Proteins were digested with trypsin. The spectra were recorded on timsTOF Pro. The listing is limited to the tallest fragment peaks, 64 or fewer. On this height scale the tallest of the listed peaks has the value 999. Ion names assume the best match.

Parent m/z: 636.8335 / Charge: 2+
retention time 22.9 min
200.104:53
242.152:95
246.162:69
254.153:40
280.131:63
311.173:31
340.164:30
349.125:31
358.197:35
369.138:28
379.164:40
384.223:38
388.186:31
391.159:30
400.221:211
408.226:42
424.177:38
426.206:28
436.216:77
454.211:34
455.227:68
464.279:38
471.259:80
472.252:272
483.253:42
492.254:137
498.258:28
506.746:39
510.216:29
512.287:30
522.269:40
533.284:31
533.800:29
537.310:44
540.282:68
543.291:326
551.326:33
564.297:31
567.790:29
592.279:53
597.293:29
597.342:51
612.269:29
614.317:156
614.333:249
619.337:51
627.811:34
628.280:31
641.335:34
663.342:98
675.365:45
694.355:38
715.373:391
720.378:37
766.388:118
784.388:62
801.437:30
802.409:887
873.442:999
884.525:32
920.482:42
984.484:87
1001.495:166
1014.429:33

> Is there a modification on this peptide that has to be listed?
None to report.

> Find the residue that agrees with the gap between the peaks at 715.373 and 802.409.
The spacing comes out at 87.036. That corresponds to serine (S), residue mass 87.032.

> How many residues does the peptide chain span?
Residue count: 13.

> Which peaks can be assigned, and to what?
200.10 = int QA; 242.15 = int LQ; 254.15 = b3-18; 358.20 = y7^2+; 388.19 = int QAST; 400.22 = b4; 455.23 = y4-17; 471.26 = b5; 472.25 = y4; 492.25 = y10-18^2+; 540.28 = b6-18; 543.29 = y5; 597.29 = y6-17; 614.33 = y6; 641.34 = b7-18; 715.37 = y7; 784.39 = b9-17; 802.41 = y8; 873.44 = y9; 984.48 = y10-17; 1001.50 = y10

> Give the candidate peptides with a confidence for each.
* ASLQASTAAPEAR (firm, 99%)